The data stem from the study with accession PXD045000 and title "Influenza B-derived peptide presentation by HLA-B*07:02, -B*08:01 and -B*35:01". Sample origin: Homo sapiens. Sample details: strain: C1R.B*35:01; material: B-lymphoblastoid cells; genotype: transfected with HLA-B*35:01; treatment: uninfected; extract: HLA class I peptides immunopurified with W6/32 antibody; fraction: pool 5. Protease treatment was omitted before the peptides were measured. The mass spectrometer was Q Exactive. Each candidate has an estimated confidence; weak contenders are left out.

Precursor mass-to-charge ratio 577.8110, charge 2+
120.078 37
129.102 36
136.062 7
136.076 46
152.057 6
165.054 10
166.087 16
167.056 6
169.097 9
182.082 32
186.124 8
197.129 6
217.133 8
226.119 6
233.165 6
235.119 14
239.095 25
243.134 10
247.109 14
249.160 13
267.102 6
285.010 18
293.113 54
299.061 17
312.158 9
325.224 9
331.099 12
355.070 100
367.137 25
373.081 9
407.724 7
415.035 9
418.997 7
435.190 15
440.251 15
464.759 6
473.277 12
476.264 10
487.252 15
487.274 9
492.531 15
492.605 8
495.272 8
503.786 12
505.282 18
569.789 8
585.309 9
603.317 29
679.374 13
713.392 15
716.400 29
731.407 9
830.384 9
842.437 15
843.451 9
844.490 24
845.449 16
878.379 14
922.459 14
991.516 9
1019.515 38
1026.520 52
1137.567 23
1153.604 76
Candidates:
  KPVDKYIEY (prob. 99%)
Precursor mass error: +4.8 ppm
Intensity explained: 29%
Species: Homo sapiens
Precursor neutral mass: 1153.607 Da
Order taken from the database: P2-V3, K5-Y6
Annotation:
y2-H2O: 293.11
y8: 1026.52
immonium Y: 136.08
y1: 182.08
PVDKYI internal: 716.40
PVDKY internal: 603.32
b7: 844.49
b6-H2O: 713.39
b4: 440.25
PVD internal: 312.16
b3: 325.22
b8(2+): 487.27
b6: 731.41
y6: 830.38